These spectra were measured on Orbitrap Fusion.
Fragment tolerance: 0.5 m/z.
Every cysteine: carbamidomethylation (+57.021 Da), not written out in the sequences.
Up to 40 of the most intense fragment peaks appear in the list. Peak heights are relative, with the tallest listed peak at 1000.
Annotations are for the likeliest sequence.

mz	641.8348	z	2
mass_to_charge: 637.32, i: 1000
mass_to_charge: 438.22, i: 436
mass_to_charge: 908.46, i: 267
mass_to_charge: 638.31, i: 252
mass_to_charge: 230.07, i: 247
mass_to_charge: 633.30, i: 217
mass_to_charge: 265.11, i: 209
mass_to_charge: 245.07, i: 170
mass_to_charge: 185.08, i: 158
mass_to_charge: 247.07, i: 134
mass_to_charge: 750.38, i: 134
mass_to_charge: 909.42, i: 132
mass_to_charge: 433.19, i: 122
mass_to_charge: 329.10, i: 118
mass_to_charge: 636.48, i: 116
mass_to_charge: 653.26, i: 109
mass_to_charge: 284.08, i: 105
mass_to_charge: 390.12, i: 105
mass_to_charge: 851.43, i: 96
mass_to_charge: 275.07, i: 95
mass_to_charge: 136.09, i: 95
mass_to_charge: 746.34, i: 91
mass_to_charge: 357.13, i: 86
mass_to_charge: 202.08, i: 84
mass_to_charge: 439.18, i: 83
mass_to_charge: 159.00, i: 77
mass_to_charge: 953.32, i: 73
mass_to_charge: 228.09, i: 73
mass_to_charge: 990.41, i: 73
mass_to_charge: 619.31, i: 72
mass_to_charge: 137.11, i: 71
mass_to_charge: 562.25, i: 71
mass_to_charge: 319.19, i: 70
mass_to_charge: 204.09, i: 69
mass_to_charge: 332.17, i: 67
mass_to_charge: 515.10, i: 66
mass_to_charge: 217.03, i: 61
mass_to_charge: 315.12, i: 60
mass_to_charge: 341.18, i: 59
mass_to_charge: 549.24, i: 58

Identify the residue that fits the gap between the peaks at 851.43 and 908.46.
Gap: 57.03 | Match: glycine (G) | Residue mass: 57.02

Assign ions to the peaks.
185.08 y1 +R[Label:13C(6)15N(4)], 637.32 y5, 750.38 y6 +I, 851.43 y7 +T, 908.46 y8 +G, 159.00 b2 +AS, 619.31 y5-H2O, 228.09 b3-H2O, 357.13 b4-H2O, 515.10 b6-H2O, 953.32 b10-NH3, 638.31 y5 isotope, 909.42 y8 isotope

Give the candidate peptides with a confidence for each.
ASSEGTIPQVQR[Label:13C(6)15N(4)]
Estimated probability: 0.99
Other candidates: none found